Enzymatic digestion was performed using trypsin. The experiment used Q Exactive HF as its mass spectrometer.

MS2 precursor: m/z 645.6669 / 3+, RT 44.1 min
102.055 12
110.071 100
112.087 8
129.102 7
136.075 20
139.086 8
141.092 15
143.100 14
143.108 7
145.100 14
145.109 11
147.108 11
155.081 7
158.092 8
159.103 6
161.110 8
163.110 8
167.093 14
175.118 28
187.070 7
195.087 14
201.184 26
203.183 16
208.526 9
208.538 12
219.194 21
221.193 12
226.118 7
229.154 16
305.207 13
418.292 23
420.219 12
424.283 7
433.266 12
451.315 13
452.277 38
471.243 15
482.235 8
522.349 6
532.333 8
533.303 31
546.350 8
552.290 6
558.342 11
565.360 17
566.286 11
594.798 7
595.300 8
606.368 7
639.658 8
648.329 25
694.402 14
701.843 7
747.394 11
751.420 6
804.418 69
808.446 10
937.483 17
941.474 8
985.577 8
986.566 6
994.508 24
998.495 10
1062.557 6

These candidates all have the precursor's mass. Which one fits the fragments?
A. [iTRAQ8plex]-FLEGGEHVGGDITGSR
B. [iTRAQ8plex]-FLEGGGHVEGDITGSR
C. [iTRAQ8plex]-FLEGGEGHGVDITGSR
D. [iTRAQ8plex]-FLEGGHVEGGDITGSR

Option C, [iTRAQ8plex]-FLEGGEGHGVDITGSR. Looking at matched b and y ions, we get 12 for A, 10 for B, 19 for C and 10 for D.

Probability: 0.99
Matched peaks:
m/z 102.055: immonium E
m/z 110.071: immonium H
m/z 112.087: immonium R-17
m/z 158.092: y1-17
m/z 167.093: int. GH-28
m/z 175.118: y1
m/z 187.070: int. EG
m/z 195.087: int. GH
m/z 420.219: y4
m/z 424.283: a1
m/z 452.277: b1
m/z 471.243: y9^2
m/z 533.303: y5
m/z 565.360: b2
m/z 566.286: b8^2
m/z 594.798: b9^2
m/z 595.300: b9^2+i
m/z 639.658: prec-18^3
m/z 648.329: y6
m/z 694.402: b3
m/z 701.843: b11^2
m/z 747.394: y7
m/z 751.420: b4
m/z 804.418: y8
m/z 808.446: b5
m/z 937.483: b6
m/z 941.474: y9
m/z 994.508: b7
m/z 998.495: y10